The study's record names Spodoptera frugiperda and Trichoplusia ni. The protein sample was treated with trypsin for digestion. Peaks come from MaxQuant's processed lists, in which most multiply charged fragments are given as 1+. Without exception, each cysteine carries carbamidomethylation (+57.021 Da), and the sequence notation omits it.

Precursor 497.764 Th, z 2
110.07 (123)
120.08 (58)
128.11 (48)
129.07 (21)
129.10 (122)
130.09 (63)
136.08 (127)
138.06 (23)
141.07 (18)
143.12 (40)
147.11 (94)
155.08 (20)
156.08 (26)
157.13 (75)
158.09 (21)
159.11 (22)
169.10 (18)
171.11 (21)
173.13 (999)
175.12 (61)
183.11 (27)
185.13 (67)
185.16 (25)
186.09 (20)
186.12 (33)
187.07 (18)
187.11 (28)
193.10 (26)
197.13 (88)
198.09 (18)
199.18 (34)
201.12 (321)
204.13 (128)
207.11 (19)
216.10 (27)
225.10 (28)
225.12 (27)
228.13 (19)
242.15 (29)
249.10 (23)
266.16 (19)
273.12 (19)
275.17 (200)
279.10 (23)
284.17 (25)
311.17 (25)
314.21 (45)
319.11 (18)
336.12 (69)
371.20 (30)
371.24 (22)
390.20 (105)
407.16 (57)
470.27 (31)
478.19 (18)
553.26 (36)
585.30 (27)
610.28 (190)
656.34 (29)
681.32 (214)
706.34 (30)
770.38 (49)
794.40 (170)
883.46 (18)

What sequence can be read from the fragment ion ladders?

Given a precursor m/z of 497.764 and a charge of 2+, the neutral mass equals 993.513 Da.

y ions read from the C-terminal end; the starting point is water plus a proton (19.018):
y1 147.11: +128.09 = K
y2 204.13: +57.02 = G
y3 275.17: +71.04 = A
y4 390.20: +115.03 = D
y5 553.26: +163.06 = Y
y6 610.28: +57.02 = G
y7 681.32: +71.04 = A
y8 794.40: +113.08 = L/I
Remainder from the last y ion to MH+: 200.12 = a mass that would fit L/I + S, or T + V

b ladder, starting at 1.007 for a proton, read from the N-terminus:
b2 201.12: +200.11 = a mass that would fit L/I + S, or T + V
b3 314.21: +113.09 = L/I

Combined: [gap 200.11]LAGYDAGK. These steps give only the mass of each gap. Leu and Ile weigh the same, so both are written L.

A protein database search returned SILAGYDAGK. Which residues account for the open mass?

SI weighs 200.116, for the gap of 200.11.
The whole peptide comes to 993.513 Da, against 993.513 measured.

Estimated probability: 0.99
Matched peaks: 129.07 -> internal AG | 129.10 -> y1-H2O | 130.09 -> y1-NH3 | 136.08 -> immonium Y | 147.11 -> y1 | 157.13 -> internal LA-CO | 173.13 -> a2 | 183.11 -> b2-H2O | 185.13 -> internal LA | 186.12 -> y2-H2O | 187.07 -> internal DA | 187.11 -> y2-NH3 | 201.12 -> b2 | 204.13 -> y2 | 242.15 -> internal LAG | 275.17 -> y3 | 279.10 -> internal YD | 314.21 -> b3 | 336.12 -> internal GYD | 390.20 -> y4 | 407.16 -> internal AGYD | 553.26 -> y5 | 610.28 -> y6 | 681.32 -> y7 | 794.40 -> y8